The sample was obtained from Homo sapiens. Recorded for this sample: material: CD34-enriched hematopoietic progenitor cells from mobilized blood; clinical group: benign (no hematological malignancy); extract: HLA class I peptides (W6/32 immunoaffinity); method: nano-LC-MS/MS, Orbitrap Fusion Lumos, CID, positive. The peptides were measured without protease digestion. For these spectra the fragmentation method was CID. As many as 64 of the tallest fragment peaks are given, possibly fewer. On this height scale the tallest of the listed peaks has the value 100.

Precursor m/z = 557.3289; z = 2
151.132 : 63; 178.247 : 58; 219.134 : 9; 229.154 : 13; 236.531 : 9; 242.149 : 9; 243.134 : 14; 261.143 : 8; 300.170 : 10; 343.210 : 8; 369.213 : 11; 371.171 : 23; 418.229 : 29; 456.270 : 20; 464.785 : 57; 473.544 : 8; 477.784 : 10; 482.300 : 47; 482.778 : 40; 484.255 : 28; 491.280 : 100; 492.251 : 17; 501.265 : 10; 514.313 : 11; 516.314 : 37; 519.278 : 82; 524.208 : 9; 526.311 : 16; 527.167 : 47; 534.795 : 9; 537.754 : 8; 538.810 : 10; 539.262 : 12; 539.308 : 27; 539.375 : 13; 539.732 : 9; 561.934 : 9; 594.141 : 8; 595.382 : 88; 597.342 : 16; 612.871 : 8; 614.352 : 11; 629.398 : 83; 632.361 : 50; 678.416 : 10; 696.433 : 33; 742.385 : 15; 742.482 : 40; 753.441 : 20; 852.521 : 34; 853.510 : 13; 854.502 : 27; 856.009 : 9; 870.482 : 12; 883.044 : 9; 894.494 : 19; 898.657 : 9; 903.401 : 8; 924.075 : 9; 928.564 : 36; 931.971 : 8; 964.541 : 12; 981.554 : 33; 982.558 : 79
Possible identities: {"APSLLLTGTQL": 0.99}
PTMs: none
Formula: C50H88N12O16
Theoretical neutral mass: 1112.6441 Da
Precursor error: -0.8 ppm
Explained intensity: 33%
Bond coverage: 7 of 10
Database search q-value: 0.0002
Protein: Integrin alpha-IIb (ITGA2B, P08514)
Observed mass: 1112.643 Da
Matched peaks:
* 242.149 = y2-H2O+
* 243.134 = y2-NH3+
* 369.213 = b4+
* 418.229 = y4+
* 482.300 = b5+
* 501.265 = y5-H2O+
* 519.278 = y5+
* 595.382 = b6+
* 614.352 = y6-H2O+
* 632.361 = y6+
* 678.416 = b7-H2O+
* 696.433 = b7+
* 753.441 = b8+
* 854.502 = b9+
* 964.541 = b10-H2O+
* 982.558 = b10+
Likely co-fragmented peptide: SPWLLRVEL, 2+, precursor 556.83. Ions: y2+ 261.143, b3+ 371.171, b4+ 484.255, y4+ 516.314, b5+ 597.342, y5+ 629.398, y6+ 742.482, y7+ 928.564, b8+ 981.554